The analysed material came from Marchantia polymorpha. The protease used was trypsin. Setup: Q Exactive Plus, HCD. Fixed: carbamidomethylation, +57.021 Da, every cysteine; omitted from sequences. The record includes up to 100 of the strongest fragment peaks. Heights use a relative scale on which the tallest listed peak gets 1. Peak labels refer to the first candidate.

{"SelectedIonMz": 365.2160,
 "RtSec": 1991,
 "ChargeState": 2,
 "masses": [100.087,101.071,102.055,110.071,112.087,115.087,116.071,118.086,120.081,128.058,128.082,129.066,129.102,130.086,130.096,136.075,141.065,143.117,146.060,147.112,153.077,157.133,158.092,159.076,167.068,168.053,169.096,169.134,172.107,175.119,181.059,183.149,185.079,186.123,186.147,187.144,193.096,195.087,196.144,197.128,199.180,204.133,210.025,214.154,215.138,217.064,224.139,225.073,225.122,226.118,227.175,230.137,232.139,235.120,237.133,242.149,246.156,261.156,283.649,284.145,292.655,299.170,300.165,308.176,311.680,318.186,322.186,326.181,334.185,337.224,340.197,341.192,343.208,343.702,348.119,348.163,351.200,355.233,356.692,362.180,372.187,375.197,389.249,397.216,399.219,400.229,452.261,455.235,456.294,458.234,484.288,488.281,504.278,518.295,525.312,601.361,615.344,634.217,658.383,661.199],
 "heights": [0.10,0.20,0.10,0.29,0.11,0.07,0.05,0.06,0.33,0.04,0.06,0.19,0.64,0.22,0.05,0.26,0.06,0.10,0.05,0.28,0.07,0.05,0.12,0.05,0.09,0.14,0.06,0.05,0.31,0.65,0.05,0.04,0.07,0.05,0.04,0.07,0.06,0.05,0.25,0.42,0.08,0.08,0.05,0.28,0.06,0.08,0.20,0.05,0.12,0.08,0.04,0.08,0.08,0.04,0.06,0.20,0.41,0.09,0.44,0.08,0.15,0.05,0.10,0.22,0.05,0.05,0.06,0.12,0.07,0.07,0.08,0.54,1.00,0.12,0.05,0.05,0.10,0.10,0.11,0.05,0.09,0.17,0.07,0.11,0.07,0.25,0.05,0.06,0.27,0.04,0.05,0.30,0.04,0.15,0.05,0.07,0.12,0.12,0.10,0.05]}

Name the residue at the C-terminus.
Arginine [R].

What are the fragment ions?
175.12 (y_1), 246.16 (y_2), 375.20 (y_3), 488.28 (y_4), 601.36 (y_5), 658.38 (y_6), 129.07 (b_2), 242.15 (b_3), 355.23 (b_4), 158.09 (y_1-NH3), 224.14 (b_3-H2O), 337.22 (b_4-H2O), 101.07 (a_2), 214.15 (a_3), 102.06 (E immonium), 112.09 (R-NH3 immonium)

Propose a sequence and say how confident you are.
1. AGLLEAR (confidence 0.99)

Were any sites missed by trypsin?
The peptide contains none.

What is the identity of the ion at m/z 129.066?
The peak at m/z 129.066 comes from b_2, that is, the first 2 residues (AG), charge 1+.

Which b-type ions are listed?
b2, b3 and b4.